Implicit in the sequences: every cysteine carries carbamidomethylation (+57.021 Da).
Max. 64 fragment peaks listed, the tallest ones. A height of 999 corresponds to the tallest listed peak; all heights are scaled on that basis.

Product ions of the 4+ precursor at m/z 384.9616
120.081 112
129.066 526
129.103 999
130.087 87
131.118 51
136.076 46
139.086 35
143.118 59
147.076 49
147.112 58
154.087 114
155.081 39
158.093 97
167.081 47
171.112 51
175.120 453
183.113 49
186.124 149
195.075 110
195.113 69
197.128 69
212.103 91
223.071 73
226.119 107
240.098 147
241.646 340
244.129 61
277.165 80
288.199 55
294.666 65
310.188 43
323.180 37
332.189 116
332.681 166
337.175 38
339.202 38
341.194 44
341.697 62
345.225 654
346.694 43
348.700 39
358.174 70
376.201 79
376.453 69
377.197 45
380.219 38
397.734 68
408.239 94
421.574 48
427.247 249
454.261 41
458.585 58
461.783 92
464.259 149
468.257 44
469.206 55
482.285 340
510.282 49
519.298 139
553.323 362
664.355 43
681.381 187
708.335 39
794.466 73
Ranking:
- EQGGKDKLQAHGIR [almost certain, 99%]
Mods: none
Monoisotopic mass: 1535.8168 Da
Precursor error: +0.3 ppm
Matched intensity: 50%
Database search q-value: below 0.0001
Observed mass: 1535.817 Da
Peak labels: y1 175.120, y3 345.225, y4 482.285, y4^2 241.646, y5 553.323, y5^2 277.165, y6 681.381, y6^2 341.194, y7 794.466, y7^2 397.734, y8^2 461.783, y9^2 519.298, y11^3 408.239, y12^3 427.247, y1-NH3 158.093, y6-NH3 664.355, y6-NH3^2 332.681, b2-H2O 240.098, internal GI-CO 143.118, internal GI 171.112, internal GK 186.124, internal KD 244.129, internal GGKD 358.174

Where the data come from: Species of origin: Homo sapiens. Experimental condition: strain: Panc-1; material: pancreatic ductal adenocarcinoma cells; treatment: pull-down with bait Flag-PAI-1; extract: anti-Flag immunoprecipitate. Protein cleavage by trypsin. The instrument in this experiment was Q Exactive Plus; ions were fragmented by HCD.